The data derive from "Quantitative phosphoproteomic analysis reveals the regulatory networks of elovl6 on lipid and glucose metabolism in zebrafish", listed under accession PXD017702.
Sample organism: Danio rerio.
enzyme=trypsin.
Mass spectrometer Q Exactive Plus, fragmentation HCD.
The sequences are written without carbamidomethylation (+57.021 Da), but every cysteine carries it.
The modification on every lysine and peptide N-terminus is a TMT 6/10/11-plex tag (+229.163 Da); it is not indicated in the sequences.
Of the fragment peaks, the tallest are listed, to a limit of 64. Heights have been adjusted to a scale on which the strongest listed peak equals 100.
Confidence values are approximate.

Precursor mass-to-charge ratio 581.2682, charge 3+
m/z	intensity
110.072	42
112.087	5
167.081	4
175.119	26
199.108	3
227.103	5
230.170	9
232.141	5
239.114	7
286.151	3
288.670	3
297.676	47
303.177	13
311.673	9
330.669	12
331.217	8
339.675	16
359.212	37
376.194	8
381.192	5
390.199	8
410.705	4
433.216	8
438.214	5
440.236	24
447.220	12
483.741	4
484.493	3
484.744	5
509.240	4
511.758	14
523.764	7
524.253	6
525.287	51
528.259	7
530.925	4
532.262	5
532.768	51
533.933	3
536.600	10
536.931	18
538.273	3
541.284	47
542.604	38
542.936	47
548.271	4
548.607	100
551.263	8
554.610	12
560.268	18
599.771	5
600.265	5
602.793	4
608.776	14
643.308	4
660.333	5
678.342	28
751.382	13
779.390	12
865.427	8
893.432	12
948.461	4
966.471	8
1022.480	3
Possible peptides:
1) EPS[Phospho]PENTHTHQR, near certain, 99%
PTMs: phosphorylation on S3; Chemical formula: C66[13C]4H110N22[15N]O27P; Error: +2.5 ppm; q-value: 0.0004; Protein: Bromodomain and PHD finger containing, 1 (brpf1, Q803M2); Species: Danio rerio; Residues whose order the peaks leave open: P2-S3
Peaks accounted for: immonium H (110.072) | immonium R-17 (112.087) | y(1) (175.119) | internal-PE-28 (199.108) | internal-PE (227.103) | intact tag (230.170) | internal-TH (239.114) | y(2)-17 (286.151) | y(2) (303.177) | y(5)-18^2+ (330.669) | a(1) (331.217) | y(5)^2+ (339.675) | b(1) (359.212) | y(6)-18^2+ (381.192) | y(6)^2+ (390.199) | y(7)-18^2+ (438.214) | y(3) (440.236) | y(7)^2+ (447.220) | y(4)-17 (524.253) | b(3)-98 (525.287) | y(4) (541.284) | precursor-98^3+ (548.607) | y(9)-18^2+ (551.263) | y(9)^2+ (560.268) | b(9)-98^2+ (602.793) | y(11)-98^2+ (643.308) | y(5)-18 (660.333) | y(5) (678.342) | b(5)-98 (751.382) | y(6) (779.390) | b(6)-98 (865.427) | y(7) (893.432) | b(7)-98 (966.471) | y(8) (1022.480)